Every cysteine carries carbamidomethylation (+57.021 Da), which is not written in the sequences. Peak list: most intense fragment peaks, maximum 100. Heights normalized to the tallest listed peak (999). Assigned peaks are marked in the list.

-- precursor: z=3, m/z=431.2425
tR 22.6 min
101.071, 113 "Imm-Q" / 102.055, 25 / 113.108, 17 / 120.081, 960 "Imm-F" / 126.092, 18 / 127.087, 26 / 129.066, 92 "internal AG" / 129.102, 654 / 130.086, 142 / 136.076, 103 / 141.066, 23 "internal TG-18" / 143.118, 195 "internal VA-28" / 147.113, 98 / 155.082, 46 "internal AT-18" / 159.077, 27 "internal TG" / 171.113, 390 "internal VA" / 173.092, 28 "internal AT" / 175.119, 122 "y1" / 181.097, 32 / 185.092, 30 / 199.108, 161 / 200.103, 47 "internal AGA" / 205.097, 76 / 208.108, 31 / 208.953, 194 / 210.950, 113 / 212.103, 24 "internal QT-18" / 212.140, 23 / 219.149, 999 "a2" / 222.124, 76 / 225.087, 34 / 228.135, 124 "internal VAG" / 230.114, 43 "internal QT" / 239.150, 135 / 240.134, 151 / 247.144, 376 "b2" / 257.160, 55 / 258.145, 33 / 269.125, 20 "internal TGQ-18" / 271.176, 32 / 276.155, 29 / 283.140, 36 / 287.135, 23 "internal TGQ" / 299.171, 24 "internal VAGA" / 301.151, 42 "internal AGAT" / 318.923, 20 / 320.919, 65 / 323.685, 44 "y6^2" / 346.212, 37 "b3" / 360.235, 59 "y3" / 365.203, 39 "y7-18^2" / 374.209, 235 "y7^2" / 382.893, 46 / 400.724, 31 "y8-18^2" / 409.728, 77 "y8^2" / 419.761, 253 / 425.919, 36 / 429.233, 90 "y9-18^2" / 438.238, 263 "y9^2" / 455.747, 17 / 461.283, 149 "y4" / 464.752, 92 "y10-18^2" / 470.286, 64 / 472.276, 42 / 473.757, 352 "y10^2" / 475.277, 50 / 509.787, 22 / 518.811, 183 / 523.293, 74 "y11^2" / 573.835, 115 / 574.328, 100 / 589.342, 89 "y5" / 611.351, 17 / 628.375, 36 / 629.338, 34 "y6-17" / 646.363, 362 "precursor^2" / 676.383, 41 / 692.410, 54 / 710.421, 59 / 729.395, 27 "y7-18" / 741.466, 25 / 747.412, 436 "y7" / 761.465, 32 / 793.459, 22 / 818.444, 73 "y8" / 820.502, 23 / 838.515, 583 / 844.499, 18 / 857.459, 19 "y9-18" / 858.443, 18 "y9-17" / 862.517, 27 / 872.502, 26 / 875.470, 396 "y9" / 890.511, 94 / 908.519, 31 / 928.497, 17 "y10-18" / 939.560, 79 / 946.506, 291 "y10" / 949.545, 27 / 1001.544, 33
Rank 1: VFVAGATGQTGKR - 0.99
PTMs: none
Formula: C56H94N18O17
Calculated mass: 1290.7044 Da
Precursor mass error: +1.0 ppm
Explained intensity: 61%
Bonds covered: 10 of 12
Residues whose order the peaks leave open: V1-F2, G11-K12
Looks chimeric with: KQPTPLRPVEK, charge 3, m/z 431.59; its peaks: y1 (147.11); b2 (257.16); y2 (276.16); y4 (472.28); y5 (628.38); y6 (741.47); y7 (838.52); y8 (939.56)

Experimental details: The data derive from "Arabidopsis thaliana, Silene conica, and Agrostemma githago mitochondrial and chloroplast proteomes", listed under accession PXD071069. Sample details: organism: Arabidopsis thaliana; strain: Col-0; material: purified chloroplasts from rosette leaves; time: about 9 weeks after sowing; medium: potting mix, short day (10 h light); extract: PreOmics iST lysis, S-trap tryptic digest. Protease used: trypsin. Peptides were fragmented with HCD and the spectra were recorded on Q Exactive HF.